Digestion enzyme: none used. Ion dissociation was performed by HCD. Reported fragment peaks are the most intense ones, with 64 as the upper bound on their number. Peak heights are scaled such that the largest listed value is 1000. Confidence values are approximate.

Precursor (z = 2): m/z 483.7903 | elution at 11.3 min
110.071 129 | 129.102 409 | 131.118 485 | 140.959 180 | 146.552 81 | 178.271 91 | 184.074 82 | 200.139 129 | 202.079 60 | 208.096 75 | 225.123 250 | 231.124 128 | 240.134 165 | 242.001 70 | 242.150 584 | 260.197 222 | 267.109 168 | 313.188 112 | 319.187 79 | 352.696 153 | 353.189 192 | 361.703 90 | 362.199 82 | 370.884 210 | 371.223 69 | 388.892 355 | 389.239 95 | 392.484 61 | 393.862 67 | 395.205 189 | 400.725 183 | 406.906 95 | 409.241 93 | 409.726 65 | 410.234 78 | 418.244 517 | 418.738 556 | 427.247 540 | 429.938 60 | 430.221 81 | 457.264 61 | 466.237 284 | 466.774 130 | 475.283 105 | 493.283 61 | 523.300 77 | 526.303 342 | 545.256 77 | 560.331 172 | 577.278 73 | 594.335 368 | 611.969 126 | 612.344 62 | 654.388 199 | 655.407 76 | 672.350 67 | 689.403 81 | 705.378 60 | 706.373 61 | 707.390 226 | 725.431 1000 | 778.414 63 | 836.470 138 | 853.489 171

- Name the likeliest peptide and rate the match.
  LQAKHEKL (prob. 99%)

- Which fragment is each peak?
  H immonium 110.071; internal AK 200.139; b2-NH3 225.123; b2 242.150; y2 260.197; internal HE 267.109; b3 313.188; y5-NH3++ 319.187; y3 389.239; internal KHE 395.205; b7-H2O++ 409.241; b7-NH3++ 409.726; b7++ 418.244; y7-NH3++ 418.738; y7++ 427.247; prec-NH3++ 475.283; internal KHEK 523.300; y4 526.303; b5-H2O 560.331; y5 654.388; b6 707.390; y6 725.431; y7-NH3 836.470; y7 853.489

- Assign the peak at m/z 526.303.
  The signal at m/z 526.303 is annotated y4: the last 4 residues (HEKL), charge 1+.